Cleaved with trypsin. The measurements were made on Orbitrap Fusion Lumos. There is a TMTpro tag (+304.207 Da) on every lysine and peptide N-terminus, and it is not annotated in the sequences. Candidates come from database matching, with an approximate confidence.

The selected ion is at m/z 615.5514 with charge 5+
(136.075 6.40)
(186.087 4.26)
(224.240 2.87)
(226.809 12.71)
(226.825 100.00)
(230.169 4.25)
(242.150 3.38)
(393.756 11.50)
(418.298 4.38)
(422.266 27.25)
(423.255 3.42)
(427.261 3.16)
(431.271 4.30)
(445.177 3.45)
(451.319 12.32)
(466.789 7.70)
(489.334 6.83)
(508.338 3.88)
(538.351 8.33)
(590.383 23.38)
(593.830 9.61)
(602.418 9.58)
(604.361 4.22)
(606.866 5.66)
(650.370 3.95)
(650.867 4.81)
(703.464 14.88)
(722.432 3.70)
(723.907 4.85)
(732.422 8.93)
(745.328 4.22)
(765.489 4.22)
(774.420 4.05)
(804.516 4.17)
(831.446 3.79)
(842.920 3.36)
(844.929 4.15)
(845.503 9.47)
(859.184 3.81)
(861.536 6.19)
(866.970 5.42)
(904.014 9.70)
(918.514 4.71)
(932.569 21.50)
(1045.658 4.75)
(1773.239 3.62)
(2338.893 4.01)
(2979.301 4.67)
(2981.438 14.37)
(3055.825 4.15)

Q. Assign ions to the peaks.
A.
m/z 451.319: y1
m/z 508.338: y2
m/z 722.432: y4
m/z 593.830: y9^2+
m/z 650.370: y10^2+
m/z 723.907: y11^2+
m/z 774.420: y12^2+
m/z 831.446: y13^2+
m/z 866.970: y14^2+
m/z 418.298: b1
m/z 489.334: b2
m/z 604.361: b3
m/z 732.422: b4
m/z 845.503: b5
m/z 590.383: y3-17
m/z 242.150: internal-GIA
m/z 650.867: y10^2+ M+1

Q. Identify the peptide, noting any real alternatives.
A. IADQLIVGGGIANTFIAAQGHDVGK
Assignment confidence: 0.99

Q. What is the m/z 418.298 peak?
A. For m/z 418.298, the assignment is b1: the first residue (I), charge 1+.

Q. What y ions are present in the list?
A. y1, y2, y4, y9, y10, y11, y12, y13 and y14.

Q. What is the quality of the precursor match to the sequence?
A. The calculated m/z equals 615.5516; accordingly, the error equals -0.4 ppm.